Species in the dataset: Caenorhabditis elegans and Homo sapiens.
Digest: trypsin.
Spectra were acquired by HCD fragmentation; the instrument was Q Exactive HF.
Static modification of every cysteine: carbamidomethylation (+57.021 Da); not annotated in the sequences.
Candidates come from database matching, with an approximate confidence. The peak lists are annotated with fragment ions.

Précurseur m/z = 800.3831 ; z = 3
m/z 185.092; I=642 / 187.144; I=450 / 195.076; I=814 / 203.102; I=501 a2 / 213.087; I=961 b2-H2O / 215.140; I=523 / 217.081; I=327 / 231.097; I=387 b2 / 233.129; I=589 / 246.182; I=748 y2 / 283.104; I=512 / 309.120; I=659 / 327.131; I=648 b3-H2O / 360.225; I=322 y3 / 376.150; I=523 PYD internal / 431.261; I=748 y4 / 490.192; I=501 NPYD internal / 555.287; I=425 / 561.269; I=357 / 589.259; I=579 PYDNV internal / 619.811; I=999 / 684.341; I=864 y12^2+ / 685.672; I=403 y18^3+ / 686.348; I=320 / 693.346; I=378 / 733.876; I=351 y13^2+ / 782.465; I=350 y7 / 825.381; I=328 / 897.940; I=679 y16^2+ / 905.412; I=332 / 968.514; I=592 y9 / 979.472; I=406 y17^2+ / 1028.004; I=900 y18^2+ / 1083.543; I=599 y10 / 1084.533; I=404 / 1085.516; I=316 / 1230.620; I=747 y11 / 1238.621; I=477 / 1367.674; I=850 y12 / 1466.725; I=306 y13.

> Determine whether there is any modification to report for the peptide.
Nope.

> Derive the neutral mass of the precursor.
Using (m/z − 1.00728) × 3, the mass is 2398.127 Da.

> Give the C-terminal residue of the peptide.
Lysine, symbol K.

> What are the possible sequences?
1) ETNPYDNVVHFDGETHLANVK | 99%